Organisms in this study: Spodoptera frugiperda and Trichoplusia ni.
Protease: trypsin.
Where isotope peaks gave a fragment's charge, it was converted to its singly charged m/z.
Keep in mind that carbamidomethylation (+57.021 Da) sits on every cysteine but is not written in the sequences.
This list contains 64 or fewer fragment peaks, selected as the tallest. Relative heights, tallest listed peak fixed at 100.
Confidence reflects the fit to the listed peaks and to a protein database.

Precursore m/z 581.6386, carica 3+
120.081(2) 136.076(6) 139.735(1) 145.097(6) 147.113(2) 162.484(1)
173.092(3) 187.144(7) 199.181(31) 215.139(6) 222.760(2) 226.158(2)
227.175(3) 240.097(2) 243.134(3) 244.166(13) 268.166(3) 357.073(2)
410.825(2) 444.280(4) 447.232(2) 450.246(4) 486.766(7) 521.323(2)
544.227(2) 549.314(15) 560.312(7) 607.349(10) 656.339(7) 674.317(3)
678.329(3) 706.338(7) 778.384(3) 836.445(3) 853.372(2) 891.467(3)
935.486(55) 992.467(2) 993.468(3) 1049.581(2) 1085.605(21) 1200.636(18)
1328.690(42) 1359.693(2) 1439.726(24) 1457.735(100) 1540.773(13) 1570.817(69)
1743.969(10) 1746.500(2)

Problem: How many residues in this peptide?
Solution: Residue count: 15.

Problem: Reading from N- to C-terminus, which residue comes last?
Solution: R = arginine.

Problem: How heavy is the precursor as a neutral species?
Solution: 1741.894 Da, found by subtracting 1.00728 from the m/z and multiplying the difference by 3.

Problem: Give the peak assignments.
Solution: 486.766 y8++, 1085.605 y9 +I, 1200.636 y10 +D, 1328.690 y11 +Q, 1457.735 y12 +E, 1570.817 y13 +I, 836.445 y14++ +T, 173.092 b2 +AT, 656.339 y11-NH3++, 1439.726 y12-H2O, 268.166 b3-H2O, 145.097 a2, 187.144 internal TI-CO, 199.181 internal IL-CO, 215.139 internal TI, 227.175 internal IL, 243.134 internal IE

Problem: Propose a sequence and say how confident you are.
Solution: ATIEQDILAQEEARR
Chance of being right: 0.99

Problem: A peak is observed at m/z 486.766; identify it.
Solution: That's y8++ at m/z 486.766, in other words the last 8 residues (LAQEEARR), charge 2+.

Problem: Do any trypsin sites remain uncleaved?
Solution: Yes; the enzyme missed 1, after R14.

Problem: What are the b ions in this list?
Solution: b2.

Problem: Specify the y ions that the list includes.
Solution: y8, y9, y10, y11, y12, y13 and y14.